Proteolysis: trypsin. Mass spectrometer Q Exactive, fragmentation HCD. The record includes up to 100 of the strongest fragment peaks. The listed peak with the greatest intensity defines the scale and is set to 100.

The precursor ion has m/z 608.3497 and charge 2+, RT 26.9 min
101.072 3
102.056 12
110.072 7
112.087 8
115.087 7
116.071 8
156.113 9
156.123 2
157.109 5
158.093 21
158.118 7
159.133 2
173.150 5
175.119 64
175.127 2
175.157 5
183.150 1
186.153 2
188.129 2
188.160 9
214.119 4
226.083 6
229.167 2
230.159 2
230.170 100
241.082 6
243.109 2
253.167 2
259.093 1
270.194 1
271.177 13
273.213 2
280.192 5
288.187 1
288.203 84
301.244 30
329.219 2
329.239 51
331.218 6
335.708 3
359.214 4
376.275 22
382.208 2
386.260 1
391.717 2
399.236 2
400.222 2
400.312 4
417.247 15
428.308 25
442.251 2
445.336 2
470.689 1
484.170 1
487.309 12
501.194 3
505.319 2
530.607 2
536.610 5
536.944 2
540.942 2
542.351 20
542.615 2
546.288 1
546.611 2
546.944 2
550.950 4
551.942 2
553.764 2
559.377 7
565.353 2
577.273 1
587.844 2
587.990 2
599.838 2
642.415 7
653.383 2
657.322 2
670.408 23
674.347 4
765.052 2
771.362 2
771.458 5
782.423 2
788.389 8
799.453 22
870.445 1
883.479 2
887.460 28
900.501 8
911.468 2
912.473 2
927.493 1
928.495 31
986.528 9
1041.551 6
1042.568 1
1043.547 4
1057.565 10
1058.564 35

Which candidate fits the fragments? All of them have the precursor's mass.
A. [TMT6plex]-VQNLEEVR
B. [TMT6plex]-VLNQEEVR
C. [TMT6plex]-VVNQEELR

Option C. Matched b and y ions stand at 3 for A, 3 for B and 13 for C.

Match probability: 0.99
Identified fragments:
101.07 → imm Q
102.06 → imm E
112.09 → imm R-NH3
157.11 → y1-H2O
158.09 → y1-NH3
175.12 → y1
214.12 → int. VN
230.17 → cleaved tag
241.08 → int. EE-H2O
243.11 → int. NQ
259.09 → int. EE
270.19 → y2-H2O
271.18 → y2-NH3
288.20 → y2
301.24 → a1
329.24 → b1
399.24 → y3-H2O
400.22 → y3-NH3
400.31 → a2
417.25 → y3
428.31 → b2
501.19 → int. NQEE
542.35 → b3
546.29 → y4
599.84 → parent-NH3^2
642.42 → a4
653.38 → b4-NH3
657.32 → y5-NH3
670.41 → b4
674.35 → y5
771.36 → y6-NH3
771.46 → a5
782.42 → b5-NH3
788.39 → y6
799.45 → b5
887.46 → y7
900.50 → a6
911.47 → b6-NH3
912.47 → b6-NH3+i
928.50 → b6